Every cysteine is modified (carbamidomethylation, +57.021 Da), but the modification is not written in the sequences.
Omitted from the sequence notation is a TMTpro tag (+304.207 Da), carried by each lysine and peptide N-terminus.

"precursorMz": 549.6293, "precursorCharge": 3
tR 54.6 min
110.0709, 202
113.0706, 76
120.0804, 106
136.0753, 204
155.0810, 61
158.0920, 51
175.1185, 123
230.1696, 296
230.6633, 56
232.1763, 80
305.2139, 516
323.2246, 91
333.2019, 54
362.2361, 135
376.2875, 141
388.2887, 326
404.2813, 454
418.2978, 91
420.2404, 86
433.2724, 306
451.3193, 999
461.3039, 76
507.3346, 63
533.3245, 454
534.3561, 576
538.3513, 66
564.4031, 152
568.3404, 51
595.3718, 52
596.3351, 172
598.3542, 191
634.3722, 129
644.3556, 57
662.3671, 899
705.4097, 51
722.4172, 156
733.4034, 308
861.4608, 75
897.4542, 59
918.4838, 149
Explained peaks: 451.3193 -> y1 +K, 598.3542 -> y2 +M[+15.9949], 404.2813 -> b1 +V, 533.3245 -> b2 +E, 662.3671 -> b3 +E, 733.4034 -> b4 +A, 861.4608 -> b5 +Q, 918.4838 -> b6 +G, 534.3561 -> y2-CH4SO, 722.4172 -> y4-CH4SO, 897.4542 -> y5-NH3, 644.3556 -> b3-H2O, 376.2875 -> a1, 634.3722 -> a3, 705.4097 -> a4, 305.2139 -> cleaved tag
First choice: VEEAQGMM[+15.9949]K, 0.98
Elemental formula: C57[13C]14H121N13[15N]4O22S2
Mass error: -0.2 ppm
Explained intensity: 64%
Cleavages seen: 8 of 8
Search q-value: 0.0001
Organism: Mus musculus
Precursor neutral mass: 1645.866 Da
Order taken from the database: none

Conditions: The specimen is from Mus musculus. Sample conditions: material: chondrocytes; extract: total protein (unenriched); fraction: 10. The peptides result from digestion with trypsin. Instrument: Orbitrap Fusion Lumos.